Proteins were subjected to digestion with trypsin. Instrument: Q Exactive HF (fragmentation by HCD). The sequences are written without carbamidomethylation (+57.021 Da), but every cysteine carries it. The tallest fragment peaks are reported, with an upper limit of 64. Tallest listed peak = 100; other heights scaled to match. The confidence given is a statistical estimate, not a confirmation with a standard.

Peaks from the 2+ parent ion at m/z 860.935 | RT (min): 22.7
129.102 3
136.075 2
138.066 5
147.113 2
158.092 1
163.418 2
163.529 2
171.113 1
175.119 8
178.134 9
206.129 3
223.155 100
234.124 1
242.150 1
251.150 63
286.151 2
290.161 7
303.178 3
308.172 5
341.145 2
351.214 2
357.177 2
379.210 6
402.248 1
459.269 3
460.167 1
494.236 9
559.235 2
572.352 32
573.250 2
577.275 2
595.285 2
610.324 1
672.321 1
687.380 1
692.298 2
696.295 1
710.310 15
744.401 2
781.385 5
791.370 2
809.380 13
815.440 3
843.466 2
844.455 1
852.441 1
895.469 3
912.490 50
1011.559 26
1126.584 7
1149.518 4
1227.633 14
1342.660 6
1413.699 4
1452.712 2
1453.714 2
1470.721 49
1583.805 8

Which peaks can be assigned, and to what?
{"158.092": "y(1)-NH3", "171.113": "int(IG)", "175.119": "y(1)", "223.155": "a(2)", "242.150": "int(IGA)", "251.150": "b(2)", "286.151": "y(3)-NH3", "290.161": "b(3)-H2O", "303.178": "y(3)", "308.172": "b(3)", "341.145": "int(PAGD)", "351.214": "a(4)", "357.177": "int(IGAD)", "379.210": "b(4)", "402.248": "y(4)", "459.269": "y(5)", "494.236": "b(5)", "572.352": "y(6)", "577.275": "b(6)-H2O", "595.285": "b(6)", "687.380": "y(7)", "692.298": "b(7)-H2O", "710.310": "b(7)", "744.401": "y(8)", "781.385": "a(8)", "791.370": "b(8)-H2O", "809.380": "b(8)", "815.440": "y(9)", "895.469": "y(10)-NH3", "912.490": "y(10)", "1011.559": "y(11)", "1126.584": "y(12)", "1149.518": "b(12)", "1227.633": "y(13)", "1342.660": "y(14)", "1413.699": "y(15)", "1452.712": "y(16)-H2O", "1453.714": "y(16)-H2O iso1", "1470.721": "y(16)", "1583.805": "y(17)"}

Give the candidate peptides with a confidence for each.
HIGADTDVPAGDIGVGAR
ID confidence: 99%
Other candidates: none

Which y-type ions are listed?
y1, y3, y4, y5, y6, y7, y8, y9, y10, y11, y12, y13, y14, y15, y16 and y17.